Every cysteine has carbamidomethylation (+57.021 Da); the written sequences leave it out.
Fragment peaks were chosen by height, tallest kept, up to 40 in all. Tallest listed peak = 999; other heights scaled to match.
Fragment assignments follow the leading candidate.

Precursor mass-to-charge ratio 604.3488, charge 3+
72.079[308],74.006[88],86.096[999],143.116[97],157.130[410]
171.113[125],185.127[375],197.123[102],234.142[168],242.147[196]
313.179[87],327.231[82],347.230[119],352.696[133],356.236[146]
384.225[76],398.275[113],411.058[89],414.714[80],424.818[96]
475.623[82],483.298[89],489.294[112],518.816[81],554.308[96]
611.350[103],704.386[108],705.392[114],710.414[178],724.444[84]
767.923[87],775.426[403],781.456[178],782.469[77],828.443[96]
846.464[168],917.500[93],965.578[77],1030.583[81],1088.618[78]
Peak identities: y2 = 234.142, y3 = 347.230, y5 = 489.294, y7 = 704.386, y7(2+) = 352.696, y8 = 775.426, y9 = 846.464, y10 = 917.500, y11 = 1030.583, b2 = 185.127, b3 = 242.147, b9 = 724.444, b10 = 781.456, b12 = 965.578, y9-H2O = 828.443, a2 = 157.130, internal IG-CO = 143.116, internal IG = 171.113, imm V = 72.079, imm L/I = 86.096
Match: AIGLAAAGVGLAAATNAALSK, 99%
Molecular formula: C79H139N23O25 | Monoisotopic mass: 1810.0312 Da | Precursor mass error: -3.7 ppm | Share of listed intensity explained: 69% | Cleavages seen: 11 of 20 | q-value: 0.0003 | Source protein: Alpha/beta hydrolase (mhpC, I3R2R5) | Species: Haloferax mediterranei | Precursor neutral mass: 1810.025 Da

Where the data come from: Species: Haloferax mediterranei ATCC 33500. Membrane pellet solubilised with Triton X-100, enriched by DEAE-Sepharose then Q-Sepharose; TCA precipitation, reduction, alkylation, trypsin in-solution digestion, C18 desalting; Agilent 1290 LC with AdvanceBio peptide mapping column, 6550 QTOF, positive ESI, Auto MS/MS top 20. Sample details: strain: R-4 (ATCC 33500); material: membrane fraction (detergent micelles); genotype: wild type; treatment: anaerobic with 50 mM nitrate (denitrifying); time: 6 days anaerobic incubation; medium: 20% salt water with 0.5% yeast extract; extract: Triton X-100 solubilised membrane proteins; method: reversed-phase peptide LC, positive ESI QTOF, Auto MS/MS. The digestion used trypsin. These are CID spectra.